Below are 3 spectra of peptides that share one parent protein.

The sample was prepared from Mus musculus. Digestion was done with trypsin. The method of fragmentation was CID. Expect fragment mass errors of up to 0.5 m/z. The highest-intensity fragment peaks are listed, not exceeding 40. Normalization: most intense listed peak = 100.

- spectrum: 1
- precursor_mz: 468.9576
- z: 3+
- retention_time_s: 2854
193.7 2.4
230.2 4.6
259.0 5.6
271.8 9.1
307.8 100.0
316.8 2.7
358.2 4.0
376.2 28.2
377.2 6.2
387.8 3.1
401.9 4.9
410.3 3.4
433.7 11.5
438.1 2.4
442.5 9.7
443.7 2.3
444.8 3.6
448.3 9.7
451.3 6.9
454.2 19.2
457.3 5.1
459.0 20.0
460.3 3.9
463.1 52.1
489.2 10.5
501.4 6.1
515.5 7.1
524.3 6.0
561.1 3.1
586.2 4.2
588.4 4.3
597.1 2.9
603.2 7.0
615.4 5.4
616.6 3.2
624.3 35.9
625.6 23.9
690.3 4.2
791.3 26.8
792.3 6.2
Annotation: 307.8 [b3++]; 463.1 [prec-H2O+++]; 376.2 [y1]; 791.3 [y5]; 459.0 [b6++]; 454.2 [y6++]; 489.2 [y2]; 603.2 [y3]; 377.2 [y1 isotope]; 792.3 [y5 isotope]; 690.3 [y4]
Suggested sequence: [TMT6plex]-RLDTSNLK[TMT6plex] - 99%

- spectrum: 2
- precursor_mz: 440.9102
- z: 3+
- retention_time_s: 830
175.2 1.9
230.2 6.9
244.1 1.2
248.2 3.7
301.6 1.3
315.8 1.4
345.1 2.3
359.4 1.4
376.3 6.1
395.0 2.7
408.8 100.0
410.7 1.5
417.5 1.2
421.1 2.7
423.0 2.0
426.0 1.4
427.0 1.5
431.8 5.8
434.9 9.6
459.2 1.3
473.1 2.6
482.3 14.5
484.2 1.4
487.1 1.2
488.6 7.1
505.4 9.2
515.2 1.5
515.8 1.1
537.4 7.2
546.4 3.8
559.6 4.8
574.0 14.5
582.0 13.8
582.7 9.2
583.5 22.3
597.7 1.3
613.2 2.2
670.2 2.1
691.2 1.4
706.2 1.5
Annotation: 408.8 [b5++]; 434.9 [prec-H2O+++]; 505.4 [y2]; 376.3 [y1]; 345.1 [b1]
Suggested sequence: [TMT6plex]-DREGEEK[TMT6plex] - 99%

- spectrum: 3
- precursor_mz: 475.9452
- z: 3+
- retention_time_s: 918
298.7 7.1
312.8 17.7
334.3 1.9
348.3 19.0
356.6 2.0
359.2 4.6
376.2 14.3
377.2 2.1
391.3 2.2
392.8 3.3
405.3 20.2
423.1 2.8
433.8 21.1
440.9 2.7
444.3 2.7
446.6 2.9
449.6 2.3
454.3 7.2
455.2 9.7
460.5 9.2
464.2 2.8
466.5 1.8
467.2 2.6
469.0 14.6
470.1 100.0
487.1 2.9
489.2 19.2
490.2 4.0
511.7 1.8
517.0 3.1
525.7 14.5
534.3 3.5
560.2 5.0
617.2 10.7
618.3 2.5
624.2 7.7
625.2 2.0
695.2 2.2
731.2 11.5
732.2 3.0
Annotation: 433.8 [b6++]; 405.3 [b5++]; 489.2 [y2]; 348.3 [b4++]; 312.8 [b3++]; 469.0 [b7++]; 525.7 [b8++]; 376.2 [y1]; 731.2 [y5]; 617.2 [y4]; 624.2 [b3]; 560.2 [y3]; 490.2 [y2 isotope]; 534.3 [y8++]; 732.2 [y5 isotope]; 487.1 [b2]; 618.3 [y4 isotope]; 695.2 [b4]; 377.2 [y1 isotope]; 625.2 [b3 isotope]
Suggested sequence: [TMT6plex]-EQHANGALK[TMT6plex] - 99%

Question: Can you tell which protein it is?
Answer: Rho guanine nucleotide exchange factor 12 (Arhgef12, Q8R4H2).